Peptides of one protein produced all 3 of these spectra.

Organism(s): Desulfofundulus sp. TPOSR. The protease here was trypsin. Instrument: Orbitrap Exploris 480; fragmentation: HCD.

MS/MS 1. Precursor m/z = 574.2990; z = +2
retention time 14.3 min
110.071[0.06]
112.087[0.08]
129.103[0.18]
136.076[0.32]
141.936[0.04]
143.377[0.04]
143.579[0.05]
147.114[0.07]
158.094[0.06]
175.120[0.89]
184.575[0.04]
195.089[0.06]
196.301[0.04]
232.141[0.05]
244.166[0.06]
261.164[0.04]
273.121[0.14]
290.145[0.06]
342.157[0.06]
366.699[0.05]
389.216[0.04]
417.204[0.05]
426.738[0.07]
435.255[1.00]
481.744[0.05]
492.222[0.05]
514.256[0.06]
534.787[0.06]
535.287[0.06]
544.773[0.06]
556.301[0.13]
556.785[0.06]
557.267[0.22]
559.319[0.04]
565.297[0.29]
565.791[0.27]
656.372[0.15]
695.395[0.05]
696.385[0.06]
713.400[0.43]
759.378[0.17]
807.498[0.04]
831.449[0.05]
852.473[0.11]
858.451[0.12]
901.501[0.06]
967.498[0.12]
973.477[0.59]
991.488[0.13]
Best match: YDRGPGLVDR, probability 99%
Matched peaks: 112.09 is Imm-R-NH3; 136.08 is Imm-Y; 158.09 is y1-NH3; 175.12 is y1; 273.12 is y2-NH3; 290.15 is y2; 389.22 is y3; 426.74 is y8-NH3++; 435.26 is y8++; 492.22 is b4; 559.32 is y5; 565.30 is parent-H2O++; 565.79 is parent-NH3++; 656.37 is y6; 695.40 is y7-H2O; 713.40 is y7; 759.38 is b7; 852.47 is y8-NH3; 858.45 is b8; 967.50 is y9-NH3; 973.48 is b9

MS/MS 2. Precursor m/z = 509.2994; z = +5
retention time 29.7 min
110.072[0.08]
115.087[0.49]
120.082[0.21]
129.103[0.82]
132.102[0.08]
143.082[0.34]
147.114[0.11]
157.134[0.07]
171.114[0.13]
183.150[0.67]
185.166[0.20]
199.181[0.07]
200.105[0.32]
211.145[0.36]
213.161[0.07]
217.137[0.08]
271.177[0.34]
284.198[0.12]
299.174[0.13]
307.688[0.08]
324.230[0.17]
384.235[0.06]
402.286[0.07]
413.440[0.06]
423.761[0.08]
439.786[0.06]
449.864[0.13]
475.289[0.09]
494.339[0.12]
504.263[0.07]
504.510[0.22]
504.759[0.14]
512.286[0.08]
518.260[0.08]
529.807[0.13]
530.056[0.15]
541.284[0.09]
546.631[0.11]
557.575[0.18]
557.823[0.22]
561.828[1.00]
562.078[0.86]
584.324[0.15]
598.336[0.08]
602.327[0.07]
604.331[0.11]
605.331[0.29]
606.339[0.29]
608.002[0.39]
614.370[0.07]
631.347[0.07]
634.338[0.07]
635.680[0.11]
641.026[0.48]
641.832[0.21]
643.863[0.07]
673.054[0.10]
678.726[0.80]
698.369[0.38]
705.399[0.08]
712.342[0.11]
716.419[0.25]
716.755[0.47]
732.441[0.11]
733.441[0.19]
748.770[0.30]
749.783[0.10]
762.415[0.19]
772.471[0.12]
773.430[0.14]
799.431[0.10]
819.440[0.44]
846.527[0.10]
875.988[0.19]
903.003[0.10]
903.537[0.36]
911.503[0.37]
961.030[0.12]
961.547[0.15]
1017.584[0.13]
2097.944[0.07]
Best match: AAGVPIIVAINKIDRPDANPDRVK, probability 99%
Matched peaks: 115.09 is a2; 129.10 is y1-H2O; 143.08 is b2; 147.11 is y1; 200.11 is b3; 271.18 is a4; 284.20 is internal IVA; 299.17 is b4; 307.69 is y5++; 324.23 is internal PII; 402.29 is y3; 494.34 is internal PIIVA; 546.63 is y14+++; 584.32 is y10++; 608.00 is y16+++; 614.37 is y5; 641.03 is y17+++; 641.83 is y11++; 678.73 is y18+++; 698.37 is y12++; 716.42 is y19+++; 716.76 is y19+++ 13C; 748.77 is y20+++; 762.42 is y13++; 799.43 is y7; 819.44 is y14++; 875.99 is y15++; 903.00 is y16-NH3++; 911.50 is y16++; 961.03 is y17++; 1017.58 is y18++

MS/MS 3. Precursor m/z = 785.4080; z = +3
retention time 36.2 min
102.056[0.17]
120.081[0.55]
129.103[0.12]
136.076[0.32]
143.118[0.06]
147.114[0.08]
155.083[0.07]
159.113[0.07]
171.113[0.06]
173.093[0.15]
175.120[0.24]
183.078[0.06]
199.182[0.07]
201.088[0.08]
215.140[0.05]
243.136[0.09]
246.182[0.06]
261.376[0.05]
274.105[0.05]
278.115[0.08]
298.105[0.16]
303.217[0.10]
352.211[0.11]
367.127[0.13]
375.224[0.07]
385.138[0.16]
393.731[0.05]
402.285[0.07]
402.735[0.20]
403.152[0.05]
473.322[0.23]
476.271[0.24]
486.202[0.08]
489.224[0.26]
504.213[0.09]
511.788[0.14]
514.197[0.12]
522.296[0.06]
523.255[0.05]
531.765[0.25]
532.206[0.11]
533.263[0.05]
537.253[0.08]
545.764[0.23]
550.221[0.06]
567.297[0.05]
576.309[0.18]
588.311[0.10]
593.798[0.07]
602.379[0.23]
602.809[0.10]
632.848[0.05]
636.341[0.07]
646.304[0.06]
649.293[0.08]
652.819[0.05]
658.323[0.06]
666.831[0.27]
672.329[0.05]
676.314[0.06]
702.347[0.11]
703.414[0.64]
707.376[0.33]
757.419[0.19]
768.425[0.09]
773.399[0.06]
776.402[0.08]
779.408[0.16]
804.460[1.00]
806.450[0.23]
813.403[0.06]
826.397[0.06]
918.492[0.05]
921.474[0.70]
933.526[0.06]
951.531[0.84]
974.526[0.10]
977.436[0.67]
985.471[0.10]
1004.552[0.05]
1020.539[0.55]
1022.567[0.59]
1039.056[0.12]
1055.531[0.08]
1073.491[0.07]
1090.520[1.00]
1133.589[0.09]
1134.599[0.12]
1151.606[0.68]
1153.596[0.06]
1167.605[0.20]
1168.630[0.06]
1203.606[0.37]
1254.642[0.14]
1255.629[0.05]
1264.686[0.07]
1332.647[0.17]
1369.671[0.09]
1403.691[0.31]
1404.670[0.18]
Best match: YNEIREGDIIEAFTTEAVKR, probability 99%
Matched peaks: 102.06 is Imm-E; 120.08 is Imm-F; 136.08 is Imm-Y; 143.12 is internal AV-CO; 171.11 is internal AV; 173.09 is internal EA-CO; 175.12 is y1; 183.08 is internal EA-H2O; 201.09 is internal EA; 215.14 is internal EI-CO; 243.14 is internal EI; 278.12 is b2; 303.22 is y2; 352.21 is y6++; 393.73 is y7-H2O++; 402.29 is y3; 402.74 is y7++; 473.32 is y4; 476.27 is y8++; 489.22 is b8++; 511.79 is y9++; 537.25 is b9-NH3++; 545.76 is b9++; 576.31 is y10++; 593.80 is b10-NH3++; 632.85 is y11++; 666.83 is b11++; 702.35 is b12++; 703.41 is y6; 779.41 is parent-H2O+++; 804.46 is y7; 826.40 is b14++; 933.53 is y8-H2O; 951.53 is y8; 974.53 is y17++; 977.44 is b8; 1004.55 is y9-H2O; 1022.57 is y9; 1039.06 is y18++; 1073.49 is b9-NH3; 1090.52 is b9; 1133.59 is y10-H2O; 1134.60 is y10-H2O 13C; 1151.61 is y10; 1203.61 is b10; 1264.69 is y11; 1332.65 is b11; 1403.69 is b12

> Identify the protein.
Translation initiation factor IF-2 (infB, A0A1M6B4N7, Desulfofundulus thermosubterraneus).

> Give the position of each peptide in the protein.
YDRGPGLVDR (105-114), AAGVPIIVAINKIDRPDANPDRVK (448-471), YNEIREGDIIEAFTTEAVKR (829-848).

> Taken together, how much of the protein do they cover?
A total of 54 of 851 residues (6%).